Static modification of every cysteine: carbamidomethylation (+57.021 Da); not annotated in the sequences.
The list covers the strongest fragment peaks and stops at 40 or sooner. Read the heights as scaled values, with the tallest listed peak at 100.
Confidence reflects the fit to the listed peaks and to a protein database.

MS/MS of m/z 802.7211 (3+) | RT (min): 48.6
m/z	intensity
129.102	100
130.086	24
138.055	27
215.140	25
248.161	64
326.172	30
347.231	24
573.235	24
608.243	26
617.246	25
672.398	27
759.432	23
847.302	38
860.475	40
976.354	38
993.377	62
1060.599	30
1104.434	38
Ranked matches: {"[Acetyl]-SSDDERDEKELSLTSPEVVTK": "99%"}
Modified residues: acetylation on the N-terminus
Molecular formula: C99H164N26O43
Precursor error: -1.3 ppm
Share of listed intensity explained: 83%
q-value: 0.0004
Source protein: ERBB-3 BINDING PROTEIN 1 (EBP1, Q96327)
Protein positions: 2-22
Species: Arabidopsis thaliana
Measured neutral mass: 2405.141 Da
Order not fixed by the main ion series: S1-D7, S12-L13, P16-V18, T20-K21
Annotated peaks:
129.102	100	y1-H2O
130.086	24	y1-NH3
138.055	27	none
215.140	25	y4-NH3++
248.161	64	y2
326.172	30	internal PEV
347.231	24	y3
573.235	24	none
608.243	26	b10-H2O++
617.246	25	b10++
672.398	27	y6
759.432	23	y7
847.302	38	b7
860.475	40	y8
976.354	38	b8
993.377	62	none
1060.599	30	y10
1104.434	38	b9

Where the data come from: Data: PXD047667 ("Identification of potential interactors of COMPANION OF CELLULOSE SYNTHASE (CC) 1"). Source organism: Arabidopsis thaliana. Conditions of this sample: material: seedlings; time: 10 days growth; medium: liquid half-strength Murashige and Skoog with 1% sucrose; extract: microsomal fraction, anti-GFP immunoprecipitation. Protein digestion was performed with trypsin. Peptides were fragmented with HCD and the spectra were recorded on Q Exactive HF.